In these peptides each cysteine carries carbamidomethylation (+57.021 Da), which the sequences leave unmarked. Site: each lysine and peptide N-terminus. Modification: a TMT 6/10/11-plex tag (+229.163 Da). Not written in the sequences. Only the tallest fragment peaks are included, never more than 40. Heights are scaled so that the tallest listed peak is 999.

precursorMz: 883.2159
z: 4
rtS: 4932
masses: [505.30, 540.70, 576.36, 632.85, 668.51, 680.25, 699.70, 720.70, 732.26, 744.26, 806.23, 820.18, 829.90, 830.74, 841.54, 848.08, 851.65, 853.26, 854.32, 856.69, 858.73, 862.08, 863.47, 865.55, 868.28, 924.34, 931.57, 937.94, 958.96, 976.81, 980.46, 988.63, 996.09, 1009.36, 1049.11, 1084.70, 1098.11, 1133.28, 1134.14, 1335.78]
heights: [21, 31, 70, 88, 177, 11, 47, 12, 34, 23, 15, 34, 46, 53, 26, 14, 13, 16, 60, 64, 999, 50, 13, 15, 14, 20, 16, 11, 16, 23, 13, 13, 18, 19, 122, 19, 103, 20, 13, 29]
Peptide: VRPGSVLAAALAPQEATEPVRDVS(+79.97)WDEK
ID confidence: 85%
Intensity explained: 68%
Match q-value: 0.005
From protein: G protein-regulated inducer of neurite outgrowth 1 (Gprin1, Q3UNH4)
Residues: 813-840
Protein's organism: Mus musculus
Measured neutral mass: 3528.834 Da
Peak annotations: y2 at 505.30 | y16^2+ at 1098.11 | b9^2+ at 540.70 | b10^2+ at 576.36 | b11^2+ at 632.85 | b12 at 1335.78 | b12^2+ at 668.51 | y16-H3PO4^2+ at 1049.11 | prec-H3PO4^4+ at 858.73

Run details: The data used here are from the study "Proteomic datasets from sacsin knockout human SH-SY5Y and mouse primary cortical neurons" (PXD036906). The biological source of the sample is Mus musculus. Digestion enzyme: trypsin. Fragmentation by CID. Fragment masses are of low resolution, good to about 0.5 m/z.